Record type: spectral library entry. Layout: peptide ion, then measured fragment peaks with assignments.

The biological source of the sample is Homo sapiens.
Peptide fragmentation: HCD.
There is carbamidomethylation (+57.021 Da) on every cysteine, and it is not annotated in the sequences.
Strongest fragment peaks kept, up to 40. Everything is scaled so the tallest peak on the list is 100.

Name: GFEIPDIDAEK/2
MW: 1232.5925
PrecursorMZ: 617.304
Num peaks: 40
86.097 42 imm(L/I)
101.071 4
102.055 13 imm(E)
104.053 4
110.072 6
120.081 42 imm(F)
129.102 15 y1-H2O
130.087 3 y1-NH3
136.076 9
147.113 7 y1
159.092 5
175.119 5
177.102 73 a2
197.129 6
199.108 3
201.124 6 int. DI-CO
205.097 76 b2
210.025 6
213.087 9 int. PD
215.139 11 int. EI-CO
226.119 7
229.118 4 int. DI
243.133 5 int. EI
263.139 3
326.171 6 int. IPD
332.145 5
334.140 46 b3
347.193 9 y3
355.161 8
394.196 11 y7++
441.198 10 int. PDID
462.220 9 y4
512.235 9 int. PDIDA
575.304 16 y5
641.278 9 int. PDIDAE
690.329 6 y6
769.371 4 y7-H2O
787.383 100 y7
900.466 12 y8
1029.510 5 y9
Match confidence: secure, 99%

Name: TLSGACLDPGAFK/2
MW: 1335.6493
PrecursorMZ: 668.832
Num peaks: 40
120.081 7 imm(F)
124.087 3
129.102 9 y1-H2O
130.065 4
130.086 3 y1-NH3
133.043 6 imm(C(cam))
136.076 17
143.118 4
145.061 5 int. SG
147.113 8 y1
173.129 2
175.119 3
183.150 3
187.144 100 a2
215.139 22 b2
226.119 8 int. PGA
232.075 4 int. AC
233.125 3
246.127 3
261.090 3
289.097 3 int. GAC
294.181 9 y2
302.172 2 b3
345.192 6
348.134 3
365.218 3 y3
373.188 7 int. PGAF
376.129 3 int. SGAC
389.150 7 int. CLD
391.198 5
422.240 4 y4
501.282 3
519.293 87 y5
604.242 3
634.321 9 y6
747.405 8 y7
829.351 3
907.435 9 y8
1035.491 4 y10
1122.525 15 y11
Match confidence: secure, 99%

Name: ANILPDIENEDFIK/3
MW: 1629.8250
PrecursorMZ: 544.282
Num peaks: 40
120.081 16 imm(F)
129.102 16 y1-H2O
130.086 14 y1-NH3
136.076 6
147.113 22 y1
169.060 17 b2-NH3
175.118 6
186.087 76 b2
195.087 11
199.180 6
201.123 5
213.087 39 int. PD
243.133 6 int. IE
244.165 19
254.149 14
260.196 11 y2
271.176 12 a3
299.171 100 b3
326.172 19 y5++
367.235 23
384.255 8
407.264 16 y3
412.255 43 b4
455.211 11 int. PDIE
470.156 10
522.289 17 y4
610.295 31 y10++
624.336 12 b6
651.339 21 y5
708.536 5
730.409 12
748.345 11 y6-NH3
765.375 74 y6
843.498 11
876.404 14 y7-H2O
894.417 38 y7
1007.506 13 y8
1008.493 6
1122.529 11 y9
1219.582 10 y10
Match confidence: secure, 99%